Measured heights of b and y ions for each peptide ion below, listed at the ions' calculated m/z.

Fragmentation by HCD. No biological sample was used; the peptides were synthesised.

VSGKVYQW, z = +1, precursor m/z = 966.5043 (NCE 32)
```text
(187.11,61) b2
(333.16,74) y2
(372.22,537) b4
(471.29,999) b5
(496.22,36) y3
(634.36,444) b6
(723.38,35) y5
(762.41,282) b7
(780.40,139) y6
(867.44,42) y7
```

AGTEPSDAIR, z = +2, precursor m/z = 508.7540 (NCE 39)
```text
(129.07,39) b2
(175.12,160) y1
(230.11,109) b3
(288.20,30) y2
(329.68,128) y6²⁺
(359.16,7) b4
(359.24,278) y3
(474.27,64) y4
(561.30,190) y5
(658.35,999) y6
(787.39,70) y7
(888.44,23) y8
(945.46,16) y9
```

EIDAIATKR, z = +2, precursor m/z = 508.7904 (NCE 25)
```text
(175.12,93) y1
(243.13,227) b2
(294.70,33) y5²⁺
(303.21,49) y2
(330.21,178) y6²⁺
(358.16,115) b3
(387.73,357) y7²⁺
(404.26,187) y3
(429.20,238) b4
(444.27,181) y8²⁺
(475.30,899) y4
(542.28,60) b5
(588.38,428) y5
(613.32,20) b6
(659.42,284) y6
(714.37,7) b7
(774.45,999) y7
(842.46,9) b8
(887.53,10) y8
```

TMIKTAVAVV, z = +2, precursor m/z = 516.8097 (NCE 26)
```text
(118.09,210) y1
(217.15,174) y2
(233.10,100) b2
(288.19,19) y3
(346.18,18) b3
(373.22,32) b7²⁺
(408.74,180) b8²⁺
(458.27,24) b9²⁺
(474.27,14) b4
(646.36,37) b6
(687.44,33) y7
(745.43,141) b7
(800.52,88) y8
(816.46,999) b8
(915.53,232) b9
```

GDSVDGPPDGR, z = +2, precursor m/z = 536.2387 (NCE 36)
```text
(173.06,107) b2
(175.12,45) y1
(232.14,432) y2
(260.09,220) b3
(271.14,58) y5²⁺
(299.65,4) y6²⁺
(347.17,68) y3
(359.16,8) b4
(444.22,121) y4
(474.18,4) b5
(541.27,268) y5
(598.29,999) y6
(713.32,673) y7
(812.39,65) y8
(899.42,27) y9
```

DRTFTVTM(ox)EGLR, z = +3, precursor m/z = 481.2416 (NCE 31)
```text
(175.12,125) y1
(272.14,30) b2
(288.20,26) y2
(311.15,111) b5²⁺
(311.15,111) y5²⁺
(345.22,300) y3
(360.69,6) b6²⁺
(361.68,150) y6²⁺
(373.18,47) b3
(411.21,60) b7²⁺
(411.21,60) y7²⁺
(474.27,565) y4
(484.73,7) b8²⁺
(520.25,183) b4
(621.30,999) b5
(621.30,999) y5
(720.37,353) b6
(722.35,405) y6
(821.42,89) b7
(821.42,89) y7
(968.45,12) b8
```

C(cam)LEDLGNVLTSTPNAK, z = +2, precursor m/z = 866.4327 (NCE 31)
```text
(147.11,38) y1
(218.15,73) y2
(274.12,468) b2
(332.19,23) y3
(403.16,298) b3
(429.25,999) y4
(518.19,571) b4
(530.29,188) y5
(617.33,229) y6
(631.28,74) b5
(718.37,445) y7
(802.34,25) b7
(831.46,619) y8
(901.41,69) b8
(930.53,192) y9
(1044.57,148) y10
(1101.59,698) y11
(1214.67,214) y12
(1329.70,209) y13
(1458.74,156) y14
```

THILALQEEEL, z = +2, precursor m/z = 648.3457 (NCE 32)
```text
(132.10,369) y1
(239.11,376) b2
(261.14,114) y2
(325.21,85) b6²⁺
(352.20,570) b3
(389.23,137) b7²⁺
(390.19,24) y3
(453.76,107) b8²⁺
(465.28,374) b4
(519.23,18) y4
(536.32,999) b5
(649.40,839) b6
(777.46,504) b7
(906.50,464) b8
(1035.55,310) b9
(1164.59,129) b10
```

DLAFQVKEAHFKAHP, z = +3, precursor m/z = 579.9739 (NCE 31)
```text
(116.07,890) y1
(229.12,999) b2
(253.13,149) y2
(300.16,579) b3
(447.22,99) b4
(466.25,93) b8²⁺
(582.32,224) y10²⁺
(599.33,120) y5
(646.35,254) y11²⁺
(707.88,111) b12²⁺
(719.88,385) y12²⁺
(755.40,803) y13²⁺
(807.43,115) y7
(811.93,202) b14²⁺
(811.94,202) y14²⁺
```

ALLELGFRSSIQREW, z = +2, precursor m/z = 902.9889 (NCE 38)
```text
(185.13,999) b2
(205.10,296) y1
(298.21,516) b3
(427.26,276) b4
(490.24,102) y3
(618.30,78) y4
(633.32,100) y10²⁺
(689.86,384) y11²⁺
(731.38,64) y5
(736.42,280) b13²⁺
(800.94,160) b14²⁺
(810.93,56) y13²⁺
(818.42,143) y6
(900.53,106) b8
(905.45,316) y7
(987.56,49) b9
(1074.59,91) b10
(1187.68,95) b11
(1315.74,112) b12
```